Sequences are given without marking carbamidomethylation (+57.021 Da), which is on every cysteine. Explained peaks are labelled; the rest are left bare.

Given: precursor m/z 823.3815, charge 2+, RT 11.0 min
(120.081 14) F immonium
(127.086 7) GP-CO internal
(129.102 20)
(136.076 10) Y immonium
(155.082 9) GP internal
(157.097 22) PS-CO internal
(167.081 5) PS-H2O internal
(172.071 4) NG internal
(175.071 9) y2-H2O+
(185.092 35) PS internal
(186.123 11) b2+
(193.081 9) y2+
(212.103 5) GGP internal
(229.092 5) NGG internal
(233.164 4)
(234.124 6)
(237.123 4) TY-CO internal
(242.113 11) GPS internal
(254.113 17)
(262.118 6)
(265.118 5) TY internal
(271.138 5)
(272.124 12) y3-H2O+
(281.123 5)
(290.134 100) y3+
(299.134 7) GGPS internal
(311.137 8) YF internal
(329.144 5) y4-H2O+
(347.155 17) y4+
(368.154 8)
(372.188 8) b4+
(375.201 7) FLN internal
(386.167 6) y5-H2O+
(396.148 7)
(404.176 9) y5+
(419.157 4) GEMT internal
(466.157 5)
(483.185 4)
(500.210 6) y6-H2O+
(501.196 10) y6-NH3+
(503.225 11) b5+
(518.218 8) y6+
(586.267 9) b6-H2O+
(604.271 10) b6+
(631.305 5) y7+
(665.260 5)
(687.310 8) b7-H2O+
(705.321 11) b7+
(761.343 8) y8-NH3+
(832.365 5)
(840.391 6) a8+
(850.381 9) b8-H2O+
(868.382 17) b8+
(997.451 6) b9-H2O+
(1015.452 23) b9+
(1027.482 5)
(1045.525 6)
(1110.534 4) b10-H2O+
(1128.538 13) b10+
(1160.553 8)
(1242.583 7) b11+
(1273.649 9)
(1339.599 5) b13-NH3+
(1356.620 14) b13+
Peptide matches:
#1 GKGEMTTYFLNGGPSS: 99%
Elemental formula: C71H108N18O25S
Mass error: +1.9 ppm
Cleavages seen: 12 of 15
Observed mass: 1644.748 Da
Residues the ladder does not order: G1-K2, G3-E4

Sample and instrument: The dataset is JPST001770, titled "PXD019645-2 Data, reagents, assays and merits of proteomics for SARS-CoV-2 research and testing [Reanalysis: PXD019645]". The enzyme used for digestion was trypsin. Data acquired on Orbitrap Fusion Lumos.